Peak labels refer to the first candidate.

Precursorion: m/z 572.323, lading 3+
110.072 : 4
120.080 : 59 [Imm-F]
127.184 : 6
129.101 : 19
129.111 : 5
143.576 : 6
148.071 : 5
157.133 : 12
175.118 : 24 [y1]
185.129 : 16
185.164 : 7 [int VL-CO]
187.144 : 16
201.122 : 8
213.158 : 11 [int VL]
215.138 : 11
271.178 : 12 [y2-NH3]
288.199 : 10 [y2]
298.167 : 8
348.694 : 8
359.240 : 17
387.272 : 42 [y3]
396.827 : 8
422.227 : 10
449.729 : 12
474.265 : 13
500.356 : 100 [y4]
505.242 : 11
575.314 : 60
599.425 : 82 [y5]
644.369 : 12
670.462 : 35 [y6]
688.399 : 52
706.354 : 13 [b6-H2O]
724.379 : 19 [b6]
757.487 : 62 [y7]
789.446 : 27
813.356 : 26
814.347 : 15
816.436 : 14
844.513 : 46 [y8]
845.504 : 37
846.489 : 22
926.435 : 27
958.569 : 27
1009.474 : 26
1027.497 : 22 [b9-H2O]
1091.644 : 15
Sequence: FSKPYTFSSAVLVIR
Confidence: 0.99
Competing matches: none in contention
Modified residues: none; Calculated monoisotopic mass: 1713.9454 Da; Matched intensity: 49%; Backbone bonds with an ion: 9 of 14; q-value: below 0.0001; Precursor neutral mass: 1713.947 Da

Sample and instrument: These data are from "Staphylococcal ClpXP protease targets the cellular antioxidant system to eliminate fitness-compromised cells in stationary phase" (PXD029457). The sample was taken from Staphylococcus aureus. For digestion, trypsin was used. Acquisition was done on Orbitrap Fusion Lumos.